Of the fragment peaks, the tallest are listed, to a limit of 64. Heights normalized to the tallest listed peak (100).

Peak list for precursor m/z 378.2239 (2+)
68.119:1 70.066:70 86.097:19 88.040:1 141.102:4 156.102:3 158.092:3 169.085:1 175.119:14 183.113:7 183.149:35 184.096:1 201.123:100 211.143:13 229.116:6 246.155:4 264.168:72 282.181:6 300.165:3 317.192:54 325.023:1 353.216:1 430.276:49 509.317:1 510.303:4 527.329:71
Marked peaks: 175.119 y1 +R, 246.155 y2 +A, 317.192 y3 +A, 430.276 y4 +L, 527.329 y5 +P, 264.168 y5^2, 229.116 b2 +DL, 158.092 y1-NH3, 300.165 y3-NH3, 510.303 y5-NH3, 88.040 a1, 201.123 a2, 183.149 int(LP-CO), 211.143 int(LP), 282.181 int(PLA), 353.216 int(PLAA), 70.066 imm. P, 86.097 imm. L/I
Suggested sequence: DLPLAAR
Certainty: high
Not ruled out: none found
Mods: none
Chemical formula: C33H58N10O10
Mass error: -0.6 ppm
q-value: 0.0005
Protein: Uncharacterized protein (CHLRE_16g669650v5, A0A2K3CUA7)
Position in protein: 154-160
Measured neutral mass: 754.433 Da

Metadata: The sample was obtained from Chlamydomonas reinhardtii. Sample details: material: soluble secretome of mating gametes; extract: SDS-PAGE gel slice, tryptic digest. Enzymatic digestion was performed using trypsin. Instrument for these spectra: Orbitrap Fusion.